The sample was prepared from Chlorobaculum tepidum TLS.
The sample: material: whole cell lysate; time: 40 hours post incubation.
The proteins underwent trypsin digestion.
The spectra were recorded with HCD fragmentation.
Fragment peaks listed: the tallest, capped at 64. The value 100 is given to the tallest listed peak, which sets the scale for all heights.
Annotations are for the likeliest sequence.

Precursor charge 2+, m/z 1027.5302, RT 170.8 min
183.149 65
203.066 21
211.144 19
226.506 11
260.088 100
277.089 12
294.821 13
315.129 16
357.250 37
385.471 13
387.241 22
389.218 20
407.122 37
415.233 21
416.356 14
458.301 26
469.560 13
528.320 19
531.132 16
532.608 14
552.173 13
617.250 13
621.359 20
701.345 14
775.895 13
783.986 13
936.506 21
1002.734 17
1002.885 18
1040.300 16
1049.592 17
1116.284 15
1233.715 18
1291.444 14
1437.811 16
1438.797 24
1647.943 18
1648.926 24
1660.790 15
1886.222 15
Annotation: y3 +PIK at 357.250; y4 +T at 458.301; y5 +Y at 621.359; y8 +DSI at 936.506; y9 +I at 1049.592; y11 +IA at 1233.715; y13 +GF at 1437.811; y15 +PI at 1647.943; b2 +SD at 203.066; b3 +G at 260.088; b4 +M[Oxidation] at 407.122; internal-PI-28 at 183.149; internal-PI at 211.144; internal-GFIA at 389.218; internal-PIGF at 415.233; internal-PIGFI at 528.320
Shortlist:
1) SDGM[Oxidation]PIGFIAIDSIYTPIK (99%)
Mods: oxidation on M4; Calculated monoisotopic mass: 2053.0442 Da; Precursor error: +0.8 ppm; Share of listed intensity explained: 57%; Cleavages seen: 10 of 18; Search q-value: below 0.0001; Protein: DNA-directed RNA polymerase subunit alpha (rpoA, Q8KAJ8); Taxon: Chlorobaculum tepidum; Precursor neutral mass: 2053.046 Da